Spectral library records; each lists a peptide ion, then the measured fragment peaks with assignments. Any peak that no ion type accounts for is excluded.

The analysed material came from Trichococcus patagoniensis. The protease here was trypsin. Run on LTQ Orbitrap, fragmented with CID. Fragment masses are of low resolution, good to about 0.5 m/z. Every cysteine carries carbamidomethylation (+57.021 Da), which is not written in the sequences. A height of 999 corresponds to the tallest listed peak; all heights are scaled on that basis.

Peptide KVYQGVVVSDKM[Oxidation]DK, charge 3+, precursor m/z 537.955
<pre>
    269.06:92 y4(2+)
    370.24:112 y6(2+)
    387.66:39 b7(2+)
    408.93:38 y3
    419.89:179 y7(2+)
    469.27:89 y8(2+)
    547.18:109 y10(2+)
    559.19:31 b5-17
    576.23:98 b5
    652.14:88 y5
    675.30:254 b6
    676.19:95 b6 M+1
    692.74:740 y12(2+)
    721.13:50 y6-18
    733.39:173 b13(2+) or y13-18(2+)
    739.18:421 y6
    740.26:113 y6 M+1
    742.22:999 y13(2+)
    774.20:311 b7
    775.30:64 b7 M+1
    838.27:238 y7
    839.37:66 y7 M+1
    873.24:84 b8
    874.29:29 b8 M+1
    937.21:140 y8
    1093.33:54 y10
    1094.21:28 y10 M+1
</pre>
Estimated confidence: 99%

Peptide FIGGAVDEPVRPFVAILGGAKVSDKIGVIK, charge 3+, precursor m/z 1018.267
<pre>
    657.35:622 y6
    761.20:155 b23(3+) or a8
    778.51:610 b15(2+)
    798.60:488 y23(3+)
    834.99:534 b16(2+) or y17(2+)
    859.45:354 y8
    891.48:177 b17(2+)
    958.43:582 y9
    1068.64:239 y10-18
    1086.53:388 y10
    1097.54:537 b22(2+)
    1132.67:709 y22(2+)
    1141.57:334 b11
    1196.97:722 y23(2+)
    1198.44:999 b24(2+)
    1214.55:317 y12
    1238.64:273 b12
    1239.61:180 b12 M+1
    1254.79:413 y24(2+)
    1271.51:754 y13
    1272.54:255 y13 M+1
    1304.72:201 y25(2+)
    1319.39:436 b26(2+)
    1348.09:161 b27(2+)
    1397.60:964 b28(2+)
    1453.57:172 y29(2+) or b29(2+)
    1555.86:172 b15
    1668.68:154 b16
    1781.73:152 b17
    1782.64:192 b17 M+1
</pre>
Estimated confidence: 99%

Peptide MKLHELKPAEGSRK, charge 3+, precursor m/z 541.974
<pre>
    372.85:286 y7(2+)
    431.69:91 b7-18(2+)
    440.96:289 b7(2+)
    447.13:120 y4
    489.41:88 b8(2+)
    493.22:178 y9(2+) or b4-17
    557.72:54 y10(2+)
    576.48:120 y5
    589.21:95 b10(2+)
    626.31:421 y11(2+)
    639.22:78 b5
    647.24:101 y6
    682.85:999 y12(2+)
    744.38:368 y7
    746.72:104 y13(2+)
    752.35:166 b6
    880.34:211 b7
    881.32:81 b7 M+1
</pre>
Estimated confidence: 99%

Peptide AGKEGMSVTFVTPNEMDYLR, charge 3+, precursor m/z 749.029
<pre>
    504.72:72 b10(2+)
    519.35:527 y8(2+)
    554.24:139 b11(2+)
    569.85:646 y9(2+)
    574.16:42 b6
    604.68:347 b12(2+)
    760.30:83 b8
    843.25:62 b9-18
    940.33:72 y7
    1008.23:151 b10
    1037.38:999 y8
    1038.37:183 y8 M+1
    1059.49:122 y18(2+)
    1107.23:279 b11
    1108.34:120 b11 M+1
    1138.31:641 y9
    1139.35:204 y9 M+1
    1208.41:285 b12
    1209.27:212 b12 M+1
</pre>
Estimated confidence: 99%

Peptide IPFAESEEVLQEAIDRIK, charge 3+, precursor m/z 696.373
<pre>
    658.91:999 y17(3+)
    844.45:35 y7
    865.80:138 y15(2+)
    914.66:24 b16(2+)
    938.94:155 y16(2+)
    987.86:183 y17(2+)
</pre>
Estimated confidence: 99%